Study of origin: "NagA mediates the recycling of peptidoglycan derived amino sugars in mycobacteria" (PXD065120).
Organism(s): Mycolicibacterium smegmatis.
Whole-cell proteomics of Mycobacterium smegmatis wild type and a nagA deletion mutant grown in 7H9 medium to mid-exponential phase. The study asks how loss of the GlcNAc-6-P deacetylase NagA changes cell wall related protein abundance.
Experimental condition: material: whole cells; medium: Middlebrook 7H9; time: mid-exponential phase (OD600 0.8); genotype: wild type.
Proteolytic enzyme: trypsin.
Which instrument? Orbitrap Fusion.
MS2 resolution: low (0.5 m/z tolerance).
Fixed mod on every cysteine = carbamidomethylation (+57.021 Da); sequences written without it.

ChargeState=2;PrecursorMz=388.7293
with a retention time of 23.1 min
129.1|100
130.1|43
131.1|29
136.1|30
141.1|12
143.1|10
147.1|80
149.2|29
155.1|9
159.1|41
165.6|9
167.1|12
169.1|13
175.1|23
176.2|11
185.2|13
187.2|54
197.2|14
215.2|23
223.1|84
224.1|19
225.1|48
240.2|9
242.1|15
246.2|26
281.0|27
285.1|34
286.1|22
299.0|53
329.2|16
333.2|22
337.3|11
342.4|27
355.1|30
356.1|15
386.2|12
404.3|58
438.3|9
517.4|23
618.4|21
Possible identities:
1. GTTIASVK - 99%
Elemental formula: C33H61N9O12 | Calculated mass: 775.4440 Da | Precursor error: +0.1 ppm | Explained intensity: 35% | From protein: ATP synthase subunit alpha (atpA, A0R202) | Observed mass: 775.444 Da | Order taken from the database: G1-T2
Fragment annotation:
- y_1 +K, 147.1
- y_2 +V, 246.2
- y_3 +S, 333.2
- y_4 +A, 404.3
- y_5 +I, 517.4
- y_6 +T, 618.4
- b_2 +GT, 159.1
- y_1-18, 129.1
- b_2-18, 141.1
- b_3-18, 242.1